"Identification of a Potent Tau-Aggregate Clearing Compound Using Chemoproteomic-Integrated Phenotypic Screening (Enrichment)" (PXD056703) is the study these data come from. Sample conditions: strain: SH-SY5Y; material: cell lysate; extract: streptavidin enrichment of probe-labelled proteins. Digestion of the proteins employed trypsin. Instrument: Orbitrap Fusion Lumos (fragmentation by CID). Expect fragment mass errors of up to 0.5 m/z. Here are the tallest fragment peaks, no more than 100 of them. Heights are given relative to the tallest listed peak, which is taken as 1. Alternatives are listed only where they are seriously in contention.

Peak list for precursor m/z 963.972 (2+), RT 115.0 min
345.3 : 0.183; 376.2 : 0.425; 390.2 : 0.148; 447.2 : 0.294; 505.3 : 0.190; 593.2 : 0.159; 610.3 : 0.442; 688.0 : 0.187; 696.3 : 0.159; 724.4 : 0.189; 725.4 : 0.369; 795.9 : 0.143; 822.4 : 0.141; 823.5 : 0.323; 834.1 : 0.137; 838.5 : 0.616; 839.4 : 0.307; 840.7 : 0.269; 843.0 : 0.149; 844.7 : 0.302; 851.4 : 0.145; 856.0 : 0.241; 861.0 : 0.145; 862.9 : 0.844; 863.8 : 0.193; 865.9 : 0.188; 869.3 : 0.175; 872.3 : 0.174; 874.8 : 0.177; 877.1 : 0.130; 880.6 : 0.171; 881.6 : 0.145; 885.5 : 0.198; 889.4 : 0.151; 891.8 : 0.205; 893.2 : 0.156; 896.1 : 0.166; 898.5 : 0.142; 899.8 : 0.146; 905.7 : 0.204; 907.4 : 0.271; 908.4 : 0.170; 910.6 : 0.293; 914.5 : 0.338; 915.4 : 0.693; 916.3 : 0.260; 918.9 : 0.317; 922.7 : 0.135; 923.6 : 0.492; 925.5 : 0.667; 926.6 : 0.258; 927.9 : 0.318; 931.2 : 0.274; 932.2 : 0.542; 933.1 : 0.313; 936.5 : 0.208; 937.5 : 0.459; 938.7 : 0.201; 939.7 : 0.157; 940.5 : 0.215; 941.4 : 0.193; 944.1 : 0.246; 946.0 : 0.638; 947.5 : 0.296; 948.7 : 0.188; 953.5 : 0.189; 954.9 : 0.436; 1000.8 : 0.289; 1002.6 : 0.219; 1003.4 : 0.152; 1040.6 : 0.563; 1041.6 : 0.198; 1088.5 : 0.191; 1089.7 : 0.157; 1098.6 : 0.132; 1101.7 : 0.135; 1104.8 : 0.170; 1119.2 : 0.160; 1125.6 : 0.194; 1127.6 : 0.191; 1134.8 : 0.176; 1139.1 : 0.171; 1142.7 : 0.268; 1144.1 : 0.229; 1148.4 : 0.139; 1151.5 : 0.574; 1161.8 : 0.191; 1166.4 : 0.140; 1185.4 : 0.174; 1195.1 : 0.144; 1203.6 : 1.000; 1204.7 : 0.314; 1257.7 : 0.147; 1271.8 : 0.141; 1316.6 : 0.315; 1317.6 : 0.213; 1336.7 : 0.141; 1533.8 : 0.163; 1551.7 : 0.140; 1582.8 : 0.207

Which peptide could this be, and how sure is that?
{"TTGFGM(+15.99)IYDSLDYAK(+229.16)": 0.99}

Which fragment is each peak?
y1+ 376.2
y2+ 447.2
y3+ 610.3
y4+ 725.4
y5+ 838.5
y6+ 925.5
y7+ 1040.6
y8+ 1203.6
y9+ 1316.6
y13++ 862.9
b7+ 724.4
b14+ 1551.7
b6-H2O+ 593.2
b8-H2O+ 869.3
precursor-H2O++ 954.9
y5+ iso1 839.4
y6+ iso1 926.6
y7+ iso1 1041.6
y8+ iso1 1204.7

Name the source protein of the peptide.
Small ribosomal subunit protein eS24 (RPS24, P62847), residues 69 to 83.

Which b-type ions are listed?
b7 and b14.

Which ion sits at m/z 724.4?
Identity of m/z 724.4: b7+ - the first 7 residues (TTGFGMI), charge 1+.

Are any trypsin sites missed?
Zero.